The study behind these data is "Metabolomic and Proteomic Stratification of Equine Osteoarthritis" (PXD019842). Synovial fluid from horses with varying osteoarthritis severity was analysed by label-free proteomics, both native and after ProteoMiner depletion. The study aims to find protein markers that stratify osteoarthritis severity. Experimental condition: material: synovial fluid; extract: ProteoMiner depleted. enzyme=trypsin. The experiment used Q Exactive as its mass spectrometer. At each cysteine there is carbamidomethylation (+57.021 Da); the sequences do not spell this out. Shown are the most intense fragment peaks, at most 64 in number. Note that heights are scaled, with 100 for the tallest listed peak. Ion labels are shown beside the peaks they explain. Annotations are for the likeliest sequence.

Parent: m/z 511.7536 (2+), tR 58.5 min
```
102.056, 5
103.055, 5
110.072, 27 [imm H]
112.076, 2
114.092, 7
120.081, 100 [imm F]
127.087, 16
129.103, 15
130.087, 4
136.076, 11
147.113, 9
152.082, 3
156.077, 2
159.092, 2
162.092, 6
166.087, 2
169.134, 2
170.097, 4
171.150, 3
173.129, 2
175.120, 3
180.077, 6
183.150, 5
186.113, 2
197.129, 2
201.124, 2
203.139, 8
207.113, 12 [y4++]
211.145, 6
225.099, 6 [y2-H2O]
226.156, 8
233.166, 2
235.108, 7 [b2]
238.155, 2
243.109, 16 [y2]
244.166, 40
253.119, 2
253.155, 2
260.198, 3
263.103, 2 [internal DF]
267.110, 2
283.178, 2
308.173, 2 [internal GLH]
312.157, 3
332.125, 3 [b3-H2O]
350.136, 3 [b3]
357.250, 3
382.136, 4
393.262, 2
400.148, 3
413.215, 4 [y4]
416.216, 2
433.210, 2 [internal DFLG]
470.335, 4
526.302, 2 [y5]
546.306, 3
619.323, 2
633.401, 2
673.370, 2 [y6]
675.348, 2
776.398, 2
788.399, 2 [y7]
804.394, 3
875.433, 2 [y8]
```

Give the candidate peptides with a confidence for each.
1. FSDFLGLHS (0.99)